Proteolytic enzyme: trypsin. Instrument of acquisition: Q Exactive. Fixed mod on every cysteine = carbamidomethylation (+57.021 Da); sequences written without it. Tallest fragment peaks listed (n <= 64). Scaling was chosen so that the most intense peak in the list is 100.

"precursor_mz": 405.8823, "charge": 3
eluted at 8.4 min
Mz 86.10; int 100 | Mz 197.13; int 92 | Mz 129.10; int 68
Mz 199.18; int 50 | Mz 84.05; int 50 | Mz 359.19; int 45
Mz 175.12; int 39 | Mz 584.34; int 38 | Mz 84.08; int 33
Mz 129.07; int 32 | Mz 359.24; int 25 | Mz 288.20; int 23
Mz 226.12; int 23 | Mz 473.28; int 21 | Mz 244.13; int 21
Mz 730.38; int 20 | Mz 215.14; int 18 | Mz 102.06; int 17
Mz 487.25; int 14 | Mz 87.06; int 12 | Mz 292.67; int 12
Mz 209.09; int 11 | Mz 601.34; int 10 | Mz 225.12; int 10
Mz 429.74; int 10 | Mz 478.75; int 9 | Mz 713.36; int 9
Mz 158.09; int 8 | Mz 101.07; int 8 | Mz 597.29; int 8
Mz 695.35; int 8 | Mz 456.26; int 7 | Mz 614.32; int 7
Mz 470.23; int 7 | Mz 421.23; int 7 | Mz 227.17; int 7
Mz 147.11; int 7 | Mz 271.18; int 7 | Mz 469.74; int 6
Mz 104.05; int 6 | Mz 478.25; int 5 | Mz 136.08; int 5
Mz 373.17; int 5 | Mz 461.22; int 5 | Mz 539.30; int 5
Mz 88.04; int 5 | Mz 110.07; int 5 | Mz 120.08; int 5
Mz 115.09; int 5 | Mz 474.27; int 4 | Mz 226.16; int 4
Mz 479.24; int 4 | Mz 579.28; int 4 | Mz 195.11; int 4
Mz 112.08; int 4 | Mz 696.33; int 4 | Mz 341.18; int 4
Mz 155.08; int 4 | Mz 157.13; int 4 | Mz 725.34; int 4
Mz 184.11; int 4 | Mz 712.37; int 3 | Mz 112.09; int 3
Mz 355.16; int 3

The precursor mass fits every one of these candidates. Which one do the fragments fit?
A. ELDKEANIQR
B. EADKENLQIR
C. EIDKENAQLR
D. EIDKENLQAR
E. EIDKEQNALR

Option E. The number of matched b and y ions is 5 for A, 2 for B, 6 for C, 5 for D and 8 for E.

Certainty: secure
Explained peaks:
mz,ion
175.12,y1
288.20,y2
359.24,y3
473.28,y4
601.34,y5
730.38,y6
429.74,y7^2
487.25,y8^2
158.09,y1-NH3
271.18,y2-NH3
456.26,y4-NH3
712.37,y6-H2O
713.36,y6-NH3
421.23,y7-NH3^2
478.25,y8-H2O^2
478.75,y8-NH3^2
225.12,b2-H2O
597.29,b5-H2O
725.34,b6-H2O
102.06,a1
215.14,a2
355.16,DKE-H2O internal
373.17,DKE internal
84.05,imm(E-H2O)
84.08,imm(K-NH3)
86.10,imm(L/I)
87.06,imm(N)
88.04,imm(D)
101.07,imm(Q)
112.09,imm(R-NH3)